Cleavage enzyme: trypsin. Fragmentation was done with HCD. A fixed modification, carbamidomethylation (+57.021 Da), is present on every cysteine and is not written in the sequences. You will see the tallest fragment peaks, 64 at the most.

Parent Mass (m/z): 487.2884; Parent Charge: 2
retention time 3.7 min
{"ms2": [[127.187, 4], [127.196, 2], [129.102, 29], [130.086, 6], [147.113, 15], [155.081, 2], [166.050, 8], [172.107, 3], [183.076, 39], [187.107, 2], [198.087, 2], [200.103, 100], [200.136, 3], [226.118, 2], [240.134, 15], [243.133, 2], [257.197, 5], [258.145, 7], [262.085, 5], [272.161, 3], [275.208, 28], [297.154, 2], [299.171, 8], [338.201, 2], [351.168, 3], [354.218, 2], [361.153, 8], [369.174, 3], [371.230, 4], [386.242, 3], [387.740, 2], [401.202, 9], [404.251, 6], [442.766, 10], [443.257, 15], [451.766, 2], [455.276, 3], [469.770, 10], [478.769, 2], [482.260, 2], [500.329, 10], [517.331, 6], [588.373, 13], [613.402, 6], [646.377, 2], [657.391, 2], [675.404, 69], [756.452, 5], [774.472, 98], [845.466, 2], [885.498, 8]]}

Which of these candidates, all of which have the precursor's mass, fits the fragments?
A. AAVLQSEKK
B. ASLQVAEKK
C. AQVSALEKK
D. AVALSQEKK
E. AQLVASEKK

C: AQVSALEKK. Matching the b and y ions to the spectrum gives 4 for A, 5 for B, 12 for C, 4 for D and 7 for E.

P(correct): 99%
Peak assignments:
129.102 y1-18
130.086 y1-17
147.113 y1
172.107 a2
183.076 b2-17
187.107 int VS
200.103 b2
240.134 int EK-18
243.133 int LE
257.197 y2-18
258.145 int EK
272.161 int SAL
275.208 y2
299.171 b3
338.201 y6^2+
369.174 b4-17
371.230 int LEK
386.242 y3-18
387.740 y7^2+
401.202 int SALE
404.251 y3
442.766 y8-18^2+
443.257 y8-17^2+
451.766 y8^2+
478.769 parent-17^2+
517.331 y4
588.373 y5
657.391 y6-18
675.404 y6
774.472 y7
885.498 y8-17